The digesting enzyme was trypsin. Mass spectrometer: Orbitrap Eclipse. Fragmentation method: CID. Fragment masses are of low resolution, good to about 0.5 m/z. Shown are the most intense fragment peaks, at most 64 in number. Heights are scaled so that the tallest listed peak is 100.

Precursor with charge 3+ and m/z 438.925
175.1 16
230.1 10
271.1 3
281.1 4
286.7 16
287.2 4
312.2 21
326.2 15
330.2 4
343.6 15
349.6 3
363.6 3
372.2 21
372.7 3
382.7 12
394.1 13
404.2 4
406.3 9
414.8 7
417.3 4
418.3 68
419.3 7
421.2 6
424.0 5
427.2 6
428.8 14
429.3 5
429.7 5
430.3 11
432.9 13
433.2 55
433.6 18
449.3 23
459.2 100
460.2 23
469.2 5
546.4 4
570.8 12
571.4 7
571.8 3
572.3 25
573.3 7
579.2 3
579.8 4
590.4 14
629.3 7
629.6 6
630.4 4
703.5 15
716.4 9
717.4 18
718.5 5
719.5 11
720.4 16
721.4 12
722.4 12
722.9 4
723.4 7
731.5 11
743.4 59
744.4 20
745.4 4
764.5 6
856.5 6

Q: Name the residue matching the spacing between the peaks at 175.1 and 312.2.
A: With a residue mass of 137.1, histidine (H) matches the gap of 137.1.

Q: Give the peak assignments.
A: y1 +R (175.1), y2 +H (312.2), y3 +F (459.2), y4++ +I (286.7), y5++ +N (343.6), y8++ +PGG (449.3), b1 +(+304.21)-L (418.3), b6 (856.5), b6++ (428.8), b8++ +FH (570.8), y6++ or b5++ (372.2), y4 or b3 (572.3), y6 or b5 (743.4), p-H2O+++ (433.2), b1 isotope (419.3), y3 isotope (460.2)

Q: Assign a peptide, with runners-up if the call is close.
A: (+304.21)-LPGGNIFHR - confident, 99%

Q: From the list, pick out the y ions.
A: y1, y2, y3, y4, y5 and y8.

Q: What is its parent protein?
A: Beta-carotene ketolase (KY5_7666, A0A291QMH0), residues 457 to 465.